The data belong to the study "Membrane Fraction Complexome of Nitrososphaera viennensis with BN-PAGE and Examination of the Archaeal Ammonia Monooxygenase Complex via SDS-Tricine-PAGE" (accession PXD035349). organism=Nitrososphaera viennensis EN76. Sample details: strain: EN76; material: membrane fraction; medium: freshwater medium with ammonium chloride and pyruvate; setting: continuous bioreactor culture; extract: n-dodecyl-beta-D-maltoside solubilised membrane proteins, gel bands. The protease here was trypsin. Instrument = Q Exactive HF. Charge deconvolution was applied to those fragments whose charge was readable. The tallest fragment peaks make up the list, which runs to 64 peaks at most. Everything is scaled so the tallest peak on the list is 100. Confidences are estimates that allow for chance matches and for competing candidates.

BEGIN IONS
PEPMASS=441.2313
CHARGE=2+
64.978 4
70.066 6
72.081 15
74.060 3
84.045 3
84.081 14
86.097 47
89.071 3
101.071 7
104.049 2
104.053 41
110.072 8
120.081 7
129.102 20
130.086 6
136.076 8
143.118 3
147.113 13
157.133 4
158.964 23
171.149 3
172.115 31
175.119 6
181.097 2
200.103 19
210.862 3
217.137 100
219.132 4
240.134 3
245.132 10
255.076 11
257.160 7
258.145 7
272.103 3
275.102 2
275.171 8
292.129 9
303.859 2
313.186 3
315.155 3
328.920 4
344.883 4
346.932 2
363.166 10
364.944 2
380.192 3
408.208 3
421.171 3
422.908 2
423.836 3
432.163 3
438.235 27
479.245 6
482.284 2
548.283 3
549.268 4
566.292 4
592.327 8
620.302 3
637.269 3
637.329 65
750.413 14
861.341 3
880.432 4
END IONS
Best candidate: MIAQYQK
Est. probability: 0.99
Not ruled out: n/a
Modified residues: none | Molecular formula: C39H64N10O11S | Mass error: +0.4 ppm | Explained intensity: 69% | Cleavages seen: 6 of 6 | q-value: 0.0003 | Protein: 4Fe-4S ferredoxin iron-sulfur binding domain protein (NVIE_000360, A0A060HBR3) | Residues: 135-141 | Measured neutral mass: 880.448 Da
Identified fragments:
Q-NH3 immonium: 84.045
K-NH3 immonium: 84.081
L/I immonium: 86.097
Q immonium: 101.071
M immonium: 104.053
y1-H2O: 129.102
y1-NH3: 130.086
Y immonium: 136.076
y1: 147.113
internal AQ: 200.103
a2: 217.137
b2: 245.132
y2-H2O: 257.160
y2-NH3: 258.145
y2: 275.171
internal QY: 292.129
internal IAQ: 313.186
internal AQY: 363.166
y3: 438.235
y4-H2O: 548.283
y4-NH3: 549.268
y4: 566.292
y5-NH3: 620.302
y5: 637.329
y6: 750.413